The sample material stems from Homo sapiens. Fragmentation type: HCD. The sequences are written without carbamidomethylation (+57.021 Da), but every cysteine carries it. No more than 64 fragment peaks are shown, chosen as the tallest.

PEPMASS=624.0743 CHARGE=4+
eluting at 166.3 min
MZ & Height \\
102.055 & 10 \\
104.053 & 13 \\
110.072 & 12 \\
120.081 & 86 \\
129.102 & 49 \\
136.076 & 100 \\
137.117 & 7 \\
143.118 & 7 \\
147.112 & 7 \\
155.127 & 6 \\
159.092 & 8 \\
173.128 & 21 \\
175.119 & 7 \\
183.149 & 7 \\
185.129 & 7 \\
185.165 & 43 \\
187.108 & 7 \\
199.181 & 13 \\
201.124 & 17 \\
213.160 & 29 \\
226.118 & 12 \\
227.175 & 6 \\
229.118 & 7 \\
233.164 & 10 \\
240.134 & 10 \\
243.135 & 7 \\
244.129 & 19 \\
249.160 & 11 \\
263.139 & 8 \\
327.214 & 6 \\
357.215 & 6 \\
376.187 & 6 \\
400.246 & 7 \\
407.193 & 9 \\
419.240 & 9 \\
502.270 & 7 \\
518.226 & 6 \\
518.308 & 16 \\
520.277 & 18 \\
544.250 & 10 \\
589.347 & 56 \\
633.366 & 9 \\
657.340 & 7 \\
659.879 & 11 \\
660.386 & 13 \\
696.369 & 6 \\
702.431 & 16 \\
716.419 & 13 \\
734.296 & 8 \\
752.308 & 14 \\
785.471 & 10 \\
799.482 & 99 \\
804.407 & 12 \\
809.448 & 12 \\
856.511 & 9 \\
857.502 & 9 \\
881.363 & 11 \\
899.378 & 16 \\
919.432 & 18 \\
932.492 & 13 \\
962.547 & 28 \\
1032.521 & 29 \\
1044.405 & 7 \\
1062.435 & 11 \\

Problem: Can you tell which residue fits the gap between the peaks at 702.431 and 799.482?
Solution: Subtraction gives 97.051, which matches the residue mass of proline (P) (97.053).

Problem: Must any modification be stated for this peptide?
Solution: The answer is no.

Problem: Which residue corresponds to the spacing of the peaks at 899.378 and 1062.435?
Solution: The peaks are 163.057 apart, matching tyrosine (Y) with residue mass 163.063.

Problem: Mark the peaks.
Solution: 263.139 (y2 +PF); 419.240 (y3 +R); 518.308 (y4 +V); 589.347 (y5 +A); 702.431 (y6 +L); 799.482 (y7 +P); 400.246 (y7++); 962.547 (y8 +Y); 659.879 (y11++ +LDK); 716.419 (y12++ +I); 752.308 (b6); 899.378 (b7 +F); 1062.435 (b8 +Y); 240.134 (b2-H2O); 518.226 (b4-H2O); 734.296 (b6-H2O); 881.363 (b7-H2O); 102.055 (a1); 185.129 (internal LA); 199.181 (internal IL-CO); 201.124 (internal LD-CO); 227.175 (internal IL); 229.118 (internal LD); 244.129 (internal DK); 327.214 (internal AVR); 357.215 (internal LDK); 407.193 (internal KYD); 520.277 (internal LDKY); 120.081 (Imm-F); 136.076 (Imm-Y); 660.386 (y11++ iso1)

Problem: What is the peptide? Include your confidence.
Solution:
  EKYDTDFYILDKYPLAVRPF	99%

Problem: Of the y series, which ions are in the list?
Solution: y2, y3, y4, y5, y6, y7, y8, y11 and y12.

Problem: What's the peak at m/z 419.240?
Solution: What appears at m/z 419.240 is y3, namely the last 3 residues (RPF), charge 1+.

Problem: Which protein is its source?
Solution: Aspartate--tRNA ligase, cytoplasmic (DARS1, P14868), residues 382 to 401.

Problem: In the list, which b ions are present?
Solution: b6, b7 and b8.